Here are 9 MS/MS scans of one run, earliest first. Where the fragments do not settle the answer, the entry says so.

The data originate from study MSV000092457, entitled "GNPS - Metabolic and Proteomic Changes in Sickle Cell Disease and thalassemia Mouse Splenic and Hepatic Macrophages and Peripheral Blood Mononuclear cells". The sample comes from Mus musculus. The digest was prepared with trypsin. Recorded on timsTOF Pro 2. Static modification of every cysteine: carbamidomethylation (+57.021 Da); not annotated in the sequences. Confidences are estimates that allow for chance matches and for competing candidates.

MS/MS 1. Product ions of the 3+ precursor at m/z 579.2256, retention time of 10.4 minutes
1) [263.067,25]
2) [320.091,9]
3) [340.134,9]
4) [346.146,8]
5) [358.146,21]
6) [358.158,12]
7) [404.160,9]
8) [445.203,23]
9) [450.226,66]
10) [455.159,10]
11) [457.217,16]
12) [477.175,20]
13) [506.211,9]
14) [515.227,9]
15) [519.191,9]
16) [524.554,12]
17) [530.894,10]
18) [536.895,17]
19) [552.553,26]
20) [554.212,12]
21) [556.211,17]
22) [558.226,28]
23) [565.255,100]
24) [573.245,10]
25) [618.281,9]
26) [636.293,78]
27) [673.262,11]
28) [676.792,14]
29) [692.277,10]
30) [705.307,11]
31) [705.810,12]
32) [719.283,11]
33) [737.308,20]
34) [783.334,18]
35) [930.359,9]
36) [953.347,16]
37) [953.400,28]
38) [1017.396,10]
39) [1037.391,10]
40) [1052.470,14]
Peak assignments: y5+ = 565.255, y6+ = 636.293, y4+ = 450.226, b2+ = 263.067, y13++ = 737.308, b5-CH4SO+ = 556.211, internal-GYHV = 457.217, b6+ = 719.283, y9+ = 1017.396, y8+ = 930.359, b3+ = 320.091, y6-H2O+ = 618.281
Peptide: DM[Oxidation]GYHVSMM[Dioxidation]ADSTSR, probability 0.50; DM[Oxidation]GYHVSM[Dioxidation]MADSTSR, probability 0.40

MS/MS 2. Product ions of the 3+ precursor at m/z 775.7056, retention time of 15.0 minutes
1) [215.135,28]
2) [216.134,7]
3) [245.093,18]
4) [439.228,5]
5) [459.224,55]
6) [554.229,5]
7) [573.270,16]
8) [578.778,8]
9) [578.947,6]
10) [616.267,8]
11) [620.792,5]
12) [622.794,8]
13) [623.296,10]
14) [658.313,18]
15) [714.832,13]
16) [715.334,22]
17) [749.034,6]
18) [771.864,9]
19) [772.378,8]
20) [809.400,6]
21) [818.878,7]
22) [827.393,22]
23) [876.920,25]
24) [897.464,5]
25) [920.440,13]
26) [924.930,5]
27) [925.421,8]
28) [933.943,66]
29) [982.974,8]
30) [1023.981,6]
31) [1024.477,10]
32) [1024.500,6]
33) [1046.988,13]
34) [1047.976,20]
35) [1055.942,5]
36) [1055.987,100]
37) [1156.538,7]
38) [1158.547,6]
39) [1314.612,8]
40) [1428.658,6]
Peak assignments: b21++ = 1055.987, b19++ = 933.943, y4+ = 459.224, y2+ = 215.135, b18++ = 876.920, b15++ M+1 = 715.334, b17++ = 827.393, internal-PM[Oxidation] = 245.093, y5+ = 573.270, b15++ = 714.832, b21-H2O++ = 1046.988, b19-NH3++ = 925.421, b13+ = 1314.612, b11++ = 578.778, b17-NH3++ = 818.878, b11+ = 1156.538, b15+ = 1428.658, internal-PQVN = 439.228, y8+ = 897.464, b19-H2O++ = 924.930
Peptide: KKPSEGEEEAASAGGPQVNPM[Oxidation]PV, probability 0.85

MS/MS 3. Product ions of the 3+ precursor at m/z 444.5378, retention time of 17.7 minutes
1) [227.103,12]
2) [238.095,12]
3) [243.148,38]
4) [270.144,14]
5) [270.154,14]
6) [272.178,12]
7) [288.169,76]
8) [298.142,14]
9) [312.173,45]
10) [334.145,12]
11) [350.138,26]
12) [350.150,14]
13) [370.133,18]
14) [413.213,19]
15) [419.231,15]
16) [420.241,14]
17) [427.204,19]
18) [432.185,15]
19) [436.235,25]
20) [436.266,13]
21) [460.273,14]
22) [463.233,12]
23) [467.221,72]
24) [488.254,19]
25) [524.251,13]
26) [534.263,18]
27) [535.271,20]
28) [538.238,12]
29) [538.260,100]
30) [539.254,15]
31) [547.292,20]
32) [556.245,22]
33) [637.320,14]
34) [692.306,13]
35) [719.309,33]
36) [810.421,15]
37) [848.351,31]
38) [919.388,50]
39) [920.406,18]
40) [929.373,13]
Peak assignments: a2+ = 288.169, y7+ = 919.388, y2+ = 312.173, y5+ = 719.309, y6+ = 848.351, y4+ = 556.245, b3+ = 413.213, y3+ = 427.204, y4-H2O+ = 538.238
Peptide: W[Oxidation]LPAEYEDHR, probability 0.60; WLP[Oxidation]AEYEDHR, probability 0.15

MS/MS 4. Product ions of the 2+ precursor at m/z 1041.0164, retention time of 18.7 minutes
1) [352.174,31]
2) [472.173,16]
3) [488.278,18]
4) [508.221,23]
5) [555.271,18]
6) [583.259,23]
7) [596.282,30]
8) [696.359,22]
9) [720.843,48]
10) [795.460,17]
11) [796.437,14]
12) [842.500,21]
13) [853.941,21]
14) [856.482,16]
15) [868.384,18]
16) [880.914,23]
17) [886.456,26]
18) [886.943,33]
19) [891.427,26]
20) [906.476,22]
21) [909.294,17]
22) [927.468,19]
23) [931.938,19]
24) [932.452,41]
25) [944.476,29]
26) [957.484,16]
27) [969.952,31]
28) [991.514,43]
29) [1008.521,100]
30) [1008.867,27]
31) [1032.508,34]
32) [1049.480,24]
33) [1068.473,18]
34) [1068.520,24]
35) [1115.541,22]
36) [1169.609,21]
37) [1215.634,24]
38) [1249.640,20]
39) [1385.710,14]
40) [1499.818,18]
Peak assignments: b9+ = 1068.520, b5+ = 583.259, b6+ = 696.359, b17++ = 931.938, y5+ = 488.278
Peptide: INM[Oxidation]AHLCIVGCHAVNGVAK via the M+1 peak, probability 0.60

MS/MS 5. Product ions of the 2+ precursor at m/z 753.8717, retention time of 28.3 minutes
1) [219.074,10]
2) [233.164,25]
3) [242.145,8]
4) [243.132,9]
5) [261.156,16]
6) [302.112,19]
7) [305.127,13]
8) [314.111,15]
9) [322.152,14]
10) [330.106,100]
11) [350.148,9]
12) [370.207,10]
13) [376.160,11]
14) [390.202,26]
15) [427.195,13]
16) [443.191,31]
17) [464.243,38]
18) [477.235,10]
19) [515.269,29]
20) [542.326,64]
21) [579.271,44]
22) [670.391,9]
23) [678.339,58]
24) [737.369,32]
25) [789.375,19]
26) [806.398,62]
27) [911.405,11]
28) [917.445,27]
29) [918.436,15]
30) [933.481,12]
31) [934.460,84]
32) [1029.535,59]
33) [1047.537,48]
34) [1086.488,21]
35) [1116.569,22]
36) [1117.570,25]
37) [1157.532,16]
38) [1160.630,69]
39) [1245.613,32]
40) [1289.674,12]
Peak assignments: y5+ = 542.326, y9+ = 1029.535, y11+ = 1245.613, y9++ = 515.269, b3+ = 390.202, y10+ M+1 = 1117.570, a2+ = 233.164, y10+ = 1116.569, b10-H2O+ = 1157.532, b2+ = 261.156, b4+ = 477.235, y6+ = 670.391
Peptide: FLESPDFQPNIAK via the M+1 peak, probability 0.60

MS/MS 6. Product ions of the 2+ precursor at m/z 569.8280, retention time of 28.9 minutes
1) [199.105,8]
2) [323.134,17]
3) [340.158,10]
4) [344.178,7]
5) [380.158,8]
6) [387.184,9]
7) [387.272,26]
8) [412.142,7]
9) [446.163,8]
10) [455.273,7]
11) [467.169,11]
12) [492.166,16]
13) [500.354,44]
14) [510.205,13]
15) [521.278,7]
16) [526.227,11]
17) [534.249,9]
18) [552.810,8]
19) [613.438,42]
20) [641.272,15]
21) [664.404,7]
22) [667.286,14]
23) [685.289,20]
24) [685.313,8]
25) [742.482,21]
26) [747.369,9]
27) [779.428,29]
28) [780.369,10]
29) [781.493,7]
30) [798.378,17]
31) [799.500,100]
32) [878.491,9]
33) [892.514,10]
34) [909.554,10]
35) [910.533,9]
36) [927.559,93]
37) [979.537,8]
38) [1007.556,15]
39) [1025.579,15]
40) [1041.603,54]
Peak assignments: y7+ = 799.500, y8+ = 927.559, y9+ = 1041.603, y4+ = 500.354, y5+ = 613.438, y3+ = 387.272, y6+ = 742.482, b3-NH3+ = 323.134, b5+ = 526.227, y8-H2O+ = 909.554, b3+ = 340.158, y8-NH3+ = 910.533, b4-NH3+ = 380.158, y7-H2O+ = 781.493, y8-H2O++ = 455.273
Peptide: PNQGEILVIR, probability 0.99

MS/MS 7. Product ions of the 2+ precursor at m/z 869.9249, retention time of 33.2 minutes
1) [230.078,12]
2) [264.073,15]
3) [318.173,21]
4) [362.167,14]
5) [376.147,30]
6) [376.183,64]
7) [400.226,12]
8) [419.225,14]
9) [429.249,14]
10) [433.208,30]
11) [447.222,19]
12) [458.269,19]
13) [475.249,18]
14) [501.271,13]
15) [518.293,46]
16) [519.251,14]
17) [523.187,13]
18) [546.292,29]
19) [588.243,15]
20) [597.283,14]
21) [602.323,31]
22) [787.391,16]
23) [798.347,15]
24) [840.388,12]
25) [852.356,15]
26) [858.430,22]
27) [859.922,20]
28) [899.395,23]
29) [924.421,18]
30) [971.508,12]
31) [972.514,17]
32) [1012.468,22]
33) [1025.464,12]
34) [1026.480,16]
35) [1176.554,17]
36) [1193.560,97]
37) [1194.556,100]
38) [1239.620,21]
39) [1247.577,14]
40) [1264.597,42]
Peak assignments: y11+ M+1 = 1194.556, y11+ = 1193.560, b3+ = 376.183, a5+ = 518.293, y12+ = 1264.597, internal-DFVA = 433.208, b5+ = 546.292, b4+ = 475.249, y8+ = 924.421, y11++ = 597.283, y12-NH3+ = 1247.577, y9+ = 1025.464
Peptide: LDFVAPATGGHNYTLY, probability 0.90

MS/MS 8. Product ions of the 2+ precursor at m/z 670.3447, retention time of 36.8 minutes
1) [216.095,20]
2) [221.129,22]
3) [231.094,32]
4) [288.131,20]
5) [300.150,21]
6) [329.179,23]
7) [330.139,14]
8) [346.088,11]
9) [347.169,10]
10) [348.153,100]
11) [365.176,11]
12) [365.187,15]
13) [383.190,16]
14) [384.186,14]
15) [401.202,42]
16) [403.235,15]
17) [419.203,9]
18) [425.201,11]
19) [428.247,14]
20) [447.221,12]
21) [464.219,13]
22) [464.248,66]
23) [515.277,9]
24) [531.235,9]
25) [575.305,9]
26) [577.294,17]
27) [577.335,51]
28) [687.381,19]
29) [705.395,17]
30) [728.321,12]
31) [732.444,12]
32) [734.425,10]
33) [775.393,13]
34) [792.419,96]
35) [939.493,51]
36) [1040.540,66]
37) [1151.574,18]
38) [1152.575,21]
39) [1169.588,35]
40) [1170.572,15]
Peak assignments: y2-NH3+ = 348.153, y6+ = 792.419, y8+ = 1040.540, y3+ = 464.248, y7+ = 939.493, y4+ = 577.335, b4+ = 401.202, y9+ = 1169.588, internal-SQL = 329.179, b3+ = 300.150, y9-NH3+ = 1152.575, y9-H2O+ = 1151.574, y5+ = 705.395, b4-H2O+ = 383.190, y2+ = 365.187, internal-SQLV = 428.247, y6-NH3+ = 775.393, y3-NH3+ = 447.221, y2-H2O+ = 347.169
Peptide: GLETFSQLVW[Dioxidation]K, probability 0.90

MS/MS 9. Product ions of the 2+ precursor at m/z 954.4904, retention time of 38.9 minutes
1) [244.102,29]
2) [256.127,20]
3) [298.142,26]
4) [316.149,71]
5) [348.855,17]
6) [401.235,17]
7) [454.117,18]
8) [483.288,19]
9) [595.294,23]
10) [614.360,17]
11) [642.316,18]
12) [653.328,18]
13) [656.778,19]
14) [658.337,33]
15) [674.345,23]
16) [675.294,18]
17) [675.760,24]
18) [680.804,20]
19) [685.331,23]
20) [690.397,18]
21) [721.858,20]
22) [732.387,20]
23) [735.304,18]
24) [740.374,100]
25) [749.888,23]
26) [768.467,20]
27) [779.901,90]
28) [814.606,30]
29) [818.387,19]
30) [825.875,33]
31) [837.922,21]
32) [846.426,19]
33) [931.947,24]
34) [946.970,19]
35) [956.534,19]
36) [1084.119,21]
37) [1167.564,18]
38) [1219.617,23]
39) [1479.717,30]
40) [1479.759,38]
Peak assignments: y12++ = 740.374, b3+ = 316.149, y12+ = 1479.759, y6+ = 658.337, b3-H2O+ = 298.142, b11++ = 674.345, y10+ = 1219.617, b7+ = 818.387
Peptide: SLDIPYEYLRPSLVEN, probability 0.60